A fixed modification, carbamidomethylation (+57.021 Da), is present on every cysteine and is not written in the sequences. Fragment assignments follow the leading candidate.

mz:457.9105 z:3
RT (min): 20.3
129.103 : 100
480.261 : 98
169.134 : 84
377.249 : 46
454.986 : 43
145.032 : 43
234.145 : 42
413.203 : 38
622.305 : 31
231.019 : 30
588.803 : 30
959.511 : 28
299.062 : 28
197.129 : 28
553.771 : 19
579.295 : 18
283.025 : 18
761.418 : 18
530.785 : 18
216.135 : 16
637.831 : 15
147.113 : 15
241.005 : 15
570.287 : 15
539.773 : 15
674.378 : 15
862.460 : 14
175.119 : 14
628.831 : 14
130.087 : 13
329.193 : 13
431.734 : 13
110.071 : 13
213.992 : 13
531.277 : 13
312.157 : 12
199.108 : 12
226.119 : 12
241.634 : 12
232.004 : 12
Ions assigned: 147.113 y1 +K, 234.145 y2 +S, 674.378 y6, 761.418 y7 +S, 862.460 y8 +T, 431.734 y8²⁺, 959.511 y9 +P, 480.261 y9²⁺, 530.785 y10²⁺ +T, 637.831 y12²⁺ +VD, 197.129 b2 +PV, 312.157 b3 +D, 413.203 b4 +T, 129.103 y1-H2O, 130.087 y1-NH3, 216.135 y2-H2O, 579.295 y11-H2O²⁺, 628.831 y12-H2O²⁺, 169.134 a2, 199.108 internal-TP, 226.119 internal-PQ
Leading candidate: PVDTPTSSKPQSK - confident, 99%
Modified residues: none
Protein: Proliferation marker protein Ki-67 (MKI67, P46013)
Location: 1500-1512
Protein's organism: Homo sapiens
Precursor neutral mass: 1370.710 Da
Stretches of unproven order: S8-Q11

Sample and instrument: Sample origin: Homo sapiens. Peptide fragmentation: HCD.